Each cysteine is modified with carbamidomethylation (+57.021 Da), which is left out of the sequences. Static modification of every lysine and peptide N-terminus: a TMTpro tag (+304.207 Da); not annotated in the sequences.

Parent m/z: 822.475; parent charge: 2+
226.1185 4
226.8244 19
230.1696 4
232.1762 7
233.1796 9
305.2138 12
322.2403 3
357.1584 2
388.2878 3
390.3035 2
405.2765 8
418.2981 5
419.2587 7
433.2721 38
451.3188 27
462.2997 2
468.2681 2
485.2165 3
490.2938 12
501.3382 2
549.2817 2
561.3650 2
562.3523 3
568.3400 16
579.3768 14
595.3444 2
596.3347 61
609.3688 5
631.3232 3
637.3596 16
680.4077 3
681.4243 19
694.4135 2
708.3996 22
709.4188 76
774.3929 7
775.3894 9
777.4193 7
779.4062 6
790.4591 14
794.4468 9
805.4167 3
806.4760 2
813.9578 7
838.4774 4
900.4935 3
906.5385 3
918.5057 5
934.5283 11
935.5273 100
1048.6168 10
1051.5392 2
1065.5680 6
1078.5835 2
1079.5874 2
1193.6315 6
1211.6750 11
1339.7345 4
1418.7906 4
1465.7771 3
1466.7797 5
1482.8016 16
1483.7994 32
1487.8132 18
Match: QYLPQMQK 99%
Modified residues: only the fixed ones | Molecular formula: C62[13C]14H124N14[15N]4O19S | Intensity explained: 62% | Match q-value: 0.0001 | Stretches of unproven order: none
Identified fragments:
226.12,internal PQ
305.21,whole tag
357.16,internal PQM
405.28,a1
433.27,b1
451.32,y1
468.27,y5(2+)
485.22,internal PQMQ
561.37,y2-H2O
562.35,y2-NH3
568.34,a2
579.38,y2
596.33,b2
681.42,a3
709.42,b3
806.48,b4
813.96,precursor-NH3(2+)
838.48,y4
906.54,a5
918.51,y5-NH3
934.53,b5
935.53,y5
1048.62,y6
1065.57,b6
1193.63,b7
1211.68,y7

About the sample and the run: The digestion used trypsin. Note that the instrument was Orbitrap Fusion Lumos.